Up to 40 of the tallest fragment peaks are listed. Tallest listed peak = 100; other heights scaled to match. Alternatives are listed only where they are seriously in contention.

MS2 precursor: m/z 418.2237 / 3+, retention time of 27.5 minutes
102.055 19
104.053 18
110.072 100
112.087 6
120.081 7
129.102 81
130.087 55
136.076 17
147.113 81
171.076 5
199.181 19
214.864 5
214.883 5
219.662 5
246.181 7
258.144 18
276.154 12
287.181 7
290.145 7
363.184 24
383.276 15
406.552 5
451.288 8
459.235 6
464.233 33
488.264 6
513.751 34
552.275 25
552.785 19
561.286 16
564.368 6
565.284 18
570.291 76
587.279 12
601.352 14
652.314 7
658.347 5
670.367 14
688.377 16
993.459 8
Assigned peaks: y1 (147.11); y1-18 (129.10); y10(2+) (570.29); y1-17 (130.09); y9(2+) (513.75); y4 (464.23); y3 (363.18); Imm-E (102.06); a2 (199.18); y5 (565.28); Imm-M (104.05); y2-18 (258.14); y10-18(2+) (561.29); b6 (688.38); b3 (383.28); b6-18 (670.37); b5 (601.35); y2 (276.15); y6 (652.31); Imm-R-17 (112.09); internal LRMS (488.26)
Peptide: LLRMSSTTSEK, firm
Molecular formula: C51H93N15O19S | Calculated mass: 1251.6493 Da | Precursor mass error: -0.0 ppm | Share of listed intensity explained: 69% | Source protein: G protein-activated inward rectifier potassium channel 1 (Kcnj3, P63250) | Taxon: Mus musculus

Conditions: The analysed material came from Mus musculus. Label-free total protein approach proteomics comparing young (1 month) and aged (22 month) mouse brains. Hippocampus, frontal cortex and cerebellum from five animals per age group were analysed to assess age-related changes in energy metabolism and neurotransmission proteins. Recorded for this sample: strain: C57BL/10J; extract: SDS lysate, MED FASP LysC and trypsin digest. The peptides come from proteins digested with trypsin. Which instrument and fragmentation? Q Exactive HF and HCD.